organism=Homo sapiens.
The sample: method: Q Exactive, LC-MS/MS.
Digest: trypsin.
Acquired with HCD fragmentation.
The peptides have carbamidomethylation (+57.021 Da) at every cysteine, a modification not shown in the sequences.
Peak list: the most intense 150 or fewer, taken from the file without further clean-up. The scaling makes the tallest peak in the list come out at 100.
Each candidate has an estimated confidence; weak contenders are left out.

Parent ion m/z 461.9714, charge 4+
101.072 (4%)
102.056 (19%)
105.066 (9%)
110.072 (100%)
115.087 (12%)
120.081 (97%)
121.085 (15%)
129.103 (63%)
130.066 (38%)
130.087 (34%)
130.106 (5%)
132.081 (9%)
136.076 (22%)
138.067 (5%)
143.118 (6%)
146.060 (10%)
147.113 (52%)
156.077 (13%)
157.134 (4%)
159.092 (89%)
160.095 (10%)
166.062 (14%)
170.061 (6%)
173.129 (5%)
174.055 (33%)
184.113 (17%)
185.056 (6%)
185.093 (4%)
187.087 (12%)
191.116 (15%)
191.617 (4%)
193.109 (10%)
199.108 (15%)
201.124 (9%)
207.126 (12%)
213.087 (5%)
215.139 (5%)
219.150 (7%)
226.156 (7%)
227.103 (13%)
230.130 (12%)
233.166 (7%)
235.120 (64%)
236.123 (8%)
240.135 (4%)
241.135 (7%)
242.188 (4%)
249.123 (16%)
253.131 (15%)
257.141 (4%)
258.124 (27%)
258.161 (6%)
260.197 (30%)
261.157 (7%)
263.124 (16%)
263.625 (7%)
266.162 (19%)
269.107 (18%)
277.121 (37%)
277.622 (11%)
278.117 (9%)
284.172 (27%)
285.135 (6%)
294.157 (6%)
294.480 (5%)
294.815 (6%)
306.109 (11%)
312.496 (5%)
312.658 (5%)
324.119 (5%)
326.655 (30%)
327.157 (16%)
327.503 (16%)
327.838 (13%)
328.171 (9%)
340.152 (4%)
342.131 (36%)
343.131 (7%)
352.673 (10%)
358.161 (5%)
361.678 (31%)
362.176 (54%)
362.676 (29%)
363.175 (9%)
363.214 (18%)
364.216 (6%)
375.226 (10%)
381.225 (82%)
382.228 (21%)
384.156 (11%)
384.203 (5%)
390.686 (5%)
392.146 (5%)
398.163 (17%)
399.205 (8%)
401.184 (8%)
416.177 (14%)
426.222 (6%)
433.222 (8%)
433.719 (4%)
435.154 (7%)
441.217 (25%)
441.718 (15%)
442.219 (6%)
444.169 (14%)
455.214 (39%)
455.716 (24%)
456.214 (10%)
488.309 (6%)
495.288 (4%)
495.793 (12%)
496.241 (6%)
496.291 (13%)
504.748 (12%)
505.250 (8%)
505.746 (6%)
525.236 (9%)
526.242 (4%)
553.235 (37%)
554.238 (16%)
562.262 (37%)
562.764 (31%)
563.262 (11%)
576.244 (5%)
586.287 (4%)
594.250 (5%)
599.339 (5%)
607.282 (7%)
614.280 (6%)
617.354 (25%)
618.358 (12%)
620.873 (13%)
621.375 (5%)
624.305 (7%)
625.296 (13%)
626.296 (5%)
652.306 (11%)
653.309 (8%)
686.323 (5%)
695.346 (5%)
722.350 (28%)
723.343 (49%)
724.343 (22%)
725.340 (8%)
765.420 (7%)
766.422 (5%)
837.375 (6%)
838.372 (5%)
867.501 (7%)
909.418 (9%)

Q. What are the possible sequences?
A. HMFHVAWVDPEDPHK
Chance of being right: 0.99
Not ruled out: nothing close

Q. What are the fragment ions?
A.
immonium H	110.072
immonium F	120.081
immonium W	159.092
y3	381.225
internal PH	235.120
y1-H2O	129.103
b6 2+	362.176
y1	147.113
b6	723.343
b7 2+	455.214
b9 2+	562.262
b4 2+	277.121
b4	553.235
internal DPE	342.131
y1-NH3	130.087
b9 2+ isotope	562.764
y6 2+	361.678
b5 2+	326.655
b6 2+ isotope	362.676
y6	722.350
y2	284.172
internal AW	258.124
b7 2+ isotope	455.716
b6 isotope	724.343
y3 isotope	382.228
immonium E	102.056
y2-H2O	266.162
b2	269.107
y3-H2O	363.214
b3-H2O	398.163
b5 2+ isotope	327.157
b4 isotope	554.238
immonium F isotope	121.085
internal PE-CO	199.108
y3 2+	191.116
b3	416.177
internal PE	227.103
y5	625.296
internal PH-CO	207.126
internal AW-CO	230.130
b8 2+	504.748
b5	652.306
b4 2+ isotope	277.622
b9 2+ 2nd isotope	563.262
y6-H2O 2+	352.673
b7 2+ 2nd isotope	456.214
immonium W isotope	160.095
a4	525.236
b6 2+ 2nd isotope	363.175
b7	909.418
b8 2+ isotope	505.250
internal WVD	401.184
b6 2nd isotope	725.340
internal PH isotope	236.123
b5 isotope	653.309
internal DPE isotope	343.131
a5	624.305
y5-H2O	607.282
internal FH	285.135
y7	837.375
y3-H2O isotope	364.216
y1-H2O isotope	130.106
internal DPE-H2O	324.119
internal PEDPH	576.244
y5 isotope	626.296
internal DP	213.087
internal FHV	384.203
a6	695.346
y7 isotope	838.372
a4 isotope	526.242
y3 2+ isotope	191.617
internal DP-CO	185.093
internal FH-CO	257.141

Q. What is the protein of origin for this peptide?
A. Acetyl-CoA carboxylase 2 (ACACB, O00763), residues 1843 to 1857.

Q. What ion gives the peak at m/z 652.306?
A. The ion b5 accounts for m/z 652.306: the first 5 residues (HMFHV), charge 1+.

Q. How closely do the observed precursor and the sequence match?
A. Calc. m/z 461.9689, error +5.4 ppm.